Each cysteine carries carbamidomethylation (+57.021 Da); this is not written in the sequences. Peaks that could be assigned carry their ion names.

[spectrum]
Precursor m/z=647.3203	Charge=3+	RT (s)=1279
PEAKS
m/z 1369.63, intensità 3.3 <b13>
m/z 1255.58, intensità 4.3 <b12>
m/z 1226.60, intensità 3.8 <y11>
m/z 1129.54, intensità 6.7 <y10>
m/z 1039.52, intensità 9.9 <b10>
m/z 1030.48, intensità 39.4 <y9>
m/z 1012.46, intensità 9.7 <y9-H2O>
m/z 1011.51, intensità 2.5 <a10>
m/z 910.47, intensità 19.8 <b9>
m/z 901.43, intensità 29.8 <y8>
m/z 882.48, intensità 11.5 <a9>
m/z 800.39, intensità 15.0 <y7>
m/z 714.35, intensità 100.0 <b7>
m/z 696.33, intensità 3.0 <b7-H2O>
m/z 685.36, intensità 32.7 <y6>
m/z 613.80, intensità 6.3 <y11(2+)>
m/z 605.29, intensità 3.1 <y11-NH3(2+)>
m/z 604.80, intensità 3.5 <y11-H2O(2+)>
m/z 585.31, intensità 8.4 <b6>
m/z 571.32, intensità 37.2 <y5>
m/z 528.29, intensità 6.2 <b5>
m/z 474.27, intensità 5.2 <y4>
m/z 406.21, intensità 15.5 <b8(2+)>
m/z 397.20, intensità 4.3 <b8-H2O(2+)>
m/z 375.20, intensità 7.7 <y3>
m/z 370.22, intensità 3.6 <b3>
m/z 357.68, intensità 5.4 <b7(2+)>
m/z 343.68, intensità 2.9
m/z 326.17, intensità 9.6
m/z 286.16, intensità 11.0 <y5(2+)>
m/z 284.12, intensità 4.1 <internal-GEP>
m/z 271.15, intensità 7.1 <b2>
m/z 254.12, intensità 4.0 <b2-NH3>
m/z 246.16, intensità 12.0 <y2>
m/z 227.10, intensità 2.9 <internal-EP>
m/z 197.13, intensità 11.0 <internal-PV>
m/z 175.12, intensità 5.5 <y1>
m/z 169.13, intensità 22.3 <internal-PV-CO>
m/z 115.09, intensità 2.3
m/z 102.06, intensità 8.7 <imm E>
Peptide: NRVGTGEPVETDNPVEAR
Probability: 0.99
Other possibilities: none
Modifications: none | Formula: C79H130N26O31 | Matched intensity: 97% | Taxon: Homo sapiens | Measured neutral mass: 1938.939 Da | Order not fixed by the main ion series: N1-R2, G4-T5

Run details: This sample is of Homo sapiens origin. Experimental condition: material: right atrium biopsy; clinical group: mitral valve regurgitation; fraction: 8. Protease used: trypsin. How were the spectra acquired? On Q Exactive, using HCD.